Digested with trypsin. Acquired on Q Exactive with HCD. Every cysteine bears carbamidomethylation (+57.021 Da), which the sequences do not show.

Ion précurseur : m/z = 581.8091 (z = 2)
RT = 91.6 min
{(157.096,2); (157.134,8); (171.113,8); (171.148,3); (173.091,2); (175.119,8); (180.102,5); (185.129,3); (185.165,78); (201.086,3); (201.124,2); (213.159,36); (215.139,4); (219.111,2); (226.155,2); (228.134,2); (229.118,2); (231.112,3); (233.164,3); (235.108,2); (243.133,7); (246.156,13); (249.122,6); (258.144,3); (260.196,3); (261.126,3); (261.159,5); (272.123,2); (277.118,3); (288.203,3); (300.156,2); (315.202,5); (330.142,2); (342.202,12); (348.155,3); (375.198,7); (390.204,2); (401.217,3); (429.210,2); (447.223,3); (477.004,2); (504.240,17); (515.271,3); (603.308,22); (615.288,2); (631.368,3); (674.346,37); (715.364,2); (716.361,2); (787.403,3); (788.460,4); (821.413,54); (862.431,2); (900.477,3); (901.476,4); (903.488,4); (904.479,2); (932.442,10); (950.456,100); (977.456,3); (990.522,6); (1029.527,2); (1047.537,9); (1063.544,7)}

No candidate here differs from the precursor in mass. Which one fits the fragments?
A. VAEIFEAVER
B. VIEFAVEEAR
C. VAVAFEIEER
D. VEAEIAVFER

VIEFAVEEAR, candidate B. Number of matched b and y ions: 5 for A, 11 for B, 4 for C and 4 for D.

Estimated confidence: very strong
Labelled peaks: 171.11 int AV, 173.09 int EA-CO, 175.12 y1, 185.17 a2, 201.09 int EA, 201.12 int VE-CO, 213.16 b2, 215.14 int IE-CO, 219.11 int FA, 229.12 int VE, 243.13 int IE, 246.16 y2, 249.12 int EF-CO, 277.12 int EF, 300.16 int AVE, 330.14 int EFA-H2O, 342.20 b3, 348.16 int EFA, 375.20 y3, 390.20 int IEF, 447.22 int EFAV, 504.24 y4, 603.31 y5, 674.35 y6, 821.41 y7, 932.44 y8-H2O, 950.46 y8, 1063.54 y9